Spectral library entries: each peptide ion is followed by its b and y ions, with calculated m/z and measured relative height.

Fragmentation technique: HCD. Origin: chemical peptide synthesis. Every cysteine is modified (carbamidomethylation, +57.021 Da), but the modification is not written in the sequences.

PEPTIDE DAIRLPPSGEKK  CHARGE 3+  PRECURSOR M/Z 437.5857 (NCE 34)
147.113/351 "y1"
187.071/124 "b2"
228.632/166 "b4++"
231.140/9 "y4++"
275.208/252 "y2"
285.174/112 "b5++"
300.155/12 "b3"
323.182/49 "y6++"
333.700/127 "b6++"
371.708/120 "y7++"
382.227/15 "b7++"
404.250/28 "y3"
456.257/781 "b4"
461.272/136 "y4"
506.301/74 "y9++"
548.304/360 "y5"
562.843/245 "y10++"
569.341/999 "b5"
582.822/14 "b11++"
598.362/30 "y11++"
645.357/693 "y6"
666.393/23 "b6"
742.409/67 "y7"
850.478/65 "b8"

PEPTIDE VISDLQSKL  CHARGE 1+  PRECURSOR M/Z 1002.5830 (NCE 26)
415.219/744 "b4"
475.287/757 "y4"
528.303/599 "b5"
588.372/532 "y5"
656.361/960 "b6"
743.393/659 "b7"
790.430/608 "y7"
871.488/999 "b8"

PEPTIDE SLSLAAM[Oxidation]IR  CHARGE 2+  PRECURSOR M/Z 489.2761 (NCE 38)
175.119/332 "y1"
201.123/949 "b2"
288.155/281 "b3"
288.203/115 "y2"
289.160/56 "y5++"
435.238/107 "y3"
506.276/442 "y4"
577.313/999 "y5"
690.397/255 "y6"
777.429/677 "y7"

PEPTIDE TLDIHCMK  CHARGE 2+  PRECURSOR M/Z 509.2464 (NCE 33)
147.113/80 "y1"
215.139/263 "b2"
278.153/37 "y2"
288.125/59 "y4++"
330.166/269 "b3"
344.667/86 "y5++"
402.181/170 "y6++"
438.184/399 "y3"
443.250/5 "b4"
458.723/165 "y7++"
575.243/475 "y4"
580.309/20 "b5"
688.327/247 "y5"
740.340/26 "b6"
803.354/999 "y6"
871.380/15 "b7"
916.438/66 "y7"

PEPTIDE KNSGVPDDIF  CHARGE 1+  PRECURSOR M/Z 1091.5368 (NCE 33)
166.086/16 "y1"
243.145/316 "b2"
279.170/14 "y2"
330.177/244 "b3"
387.199/101 "b4"
486.267/999 "b5"
583.320/44 "b6"
606.277/585 "y5"
698.347/122 "b7"
705.345/48 "y6"
813.374/233 "b8"
926.458/102 "b9"

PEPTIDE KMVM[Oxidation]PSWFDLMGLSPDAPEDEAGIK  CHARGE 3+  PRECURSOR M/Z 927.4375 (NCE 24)
147.113/61 "y1"
359.211/27 "b3"
388.255/26 "y4"
429.714/49 "y8++"
465.232/26 "y9++"
506.247/71 "b4"
569.757/44 "b9++"
571.272/590 "y11++"
614.788/246 "y12++"
626.299/87 "b10++"
632.325/19 "y6"
691.819/48 "b11++"
699.841/28 "y14++"
720.330/168 "b12++"
761.368/23 "y7"
765.361/38 "y15++"
776.872/146 "b13++"
820.388/240 "b14++"
858.420/324 "y8"
929.457/141 "y9"
952.951/26 "y18++"
961.946/23 "b17++"
1044.484/73 "y10"
1138.506/60 "b9"
1141.537/999 "y11"
1228.569/430 "y12"
1251.590/32 "b10"
1341.653/35 "y13"
1382.630/65 "b11"
1398.675/106 "y14"
1439.652/71 "b12"
1529.715/23 "y15"
1552.736/58 "b13"
1639.768/131 "b14"

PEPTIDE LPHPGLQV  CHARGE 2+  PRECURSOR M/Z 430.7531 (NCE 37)
118.086/581 "y1"
211.144/73 "b2"
246.145/91 "y2"
251.642/134 "b5++"
308.184/14 "b6++"
348.203/999 "b3"
445.256/39 "b4"
502.277/587 "b5"
513.303/191 "y5"
615.361/406 "b6"
743.420/66 "b7"
747.415/21 "y7"

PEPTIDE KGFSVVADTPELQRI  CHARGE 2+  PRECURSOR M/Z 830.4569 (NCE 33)
132.102/7 "y1"
186.124/109 "b2"
288.203/53 "y2"
333.192/251 "b3"
416.262/89 "y3"
420.224/140 "b4"
519.293/392 "b5"
529.346/185 "y4"
618.361/210 "b6"
658.388/20 "y5"
689.398/79 "b7"
755.441/364 "y6"
764.910/43 "b14++"
804.425/161 "b8"
856.489/999 "y7"
905.473/60 "b9"
971.516/365 "y8"
1042.553/811 "y9"
1141.621/753 "y10"
1240.690/180 "y11"
1327.722/189 "y12"
1474.790/20 "y13"
1531.812/41 "y14"